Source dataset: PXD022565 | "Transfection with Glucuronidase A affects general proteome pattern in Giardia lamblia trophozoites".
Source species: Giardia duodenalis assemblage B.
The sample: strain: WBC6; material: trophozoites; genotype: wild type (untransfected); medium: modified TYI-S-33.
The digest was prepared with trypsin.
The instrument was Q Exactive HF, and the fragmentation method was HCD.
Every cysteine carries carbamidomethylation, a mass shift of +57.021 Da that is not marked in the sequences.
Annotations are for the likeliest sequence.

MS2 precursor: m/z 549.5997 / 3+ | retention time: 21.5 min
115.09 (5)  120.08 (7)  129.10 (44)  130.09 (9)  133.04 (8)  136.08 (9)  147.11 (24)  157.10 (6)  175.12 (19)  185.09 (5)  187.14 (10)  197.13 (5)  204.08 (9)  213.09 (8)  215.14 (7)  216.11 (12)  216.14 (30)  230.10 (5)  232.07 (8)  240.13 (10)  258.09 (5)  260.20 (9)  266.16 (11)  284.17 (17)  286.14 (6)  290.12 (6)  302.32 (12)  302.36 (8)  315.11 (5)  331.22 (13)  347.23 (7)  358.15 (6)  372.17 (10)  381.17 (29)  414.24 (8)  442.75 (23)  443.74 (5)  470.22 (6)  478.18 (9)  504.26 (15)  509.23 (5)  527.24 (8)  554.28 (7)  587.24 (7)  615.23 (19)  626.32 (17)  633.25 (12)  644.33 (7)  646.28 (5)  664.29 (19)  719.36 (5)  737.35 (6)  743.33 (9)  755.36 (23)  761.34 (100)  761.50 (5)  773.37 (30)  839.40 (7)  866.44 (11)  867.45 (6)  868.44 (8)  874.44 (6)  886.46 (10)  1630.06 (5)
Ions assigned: y1-H2O = 129.10, y1-NH3 = 130.09, imm C(cam) = 133.04, imm Y = 136.08, y1 = 147.11, int. GV = 157.10, b2-H2O = 213.09, y2-H2O = 266.16, y2 = 284.17, int. GVE = 286.14, int. PCG = 315.11, y6^2+ = 381.17, int. EKGV = 414.24, b4-H2O = 470.22, int. PCGY = 478.18, y4 = 504.26, b5-H2O = 527.24, int. PCGYH = 615.23, b6-H2O = 626.32, b6 = 644.33, y5 = 664.29, b7-H2O = 755.36, y6 = 761.34, b7 = 773.37, b8-H2O = 868.44, b8 = 886.46
First choice: ETEKGVEIPCGYHK, probability 0.99
Calculated mass: 1645.7770 Da
Precursor error: +0.2 ppm
Matched intensity: 58%
Backbone bonds with an ion: 7 of 13
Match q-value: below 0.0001
Stretches of unproven order: E1-V6, G11-Y12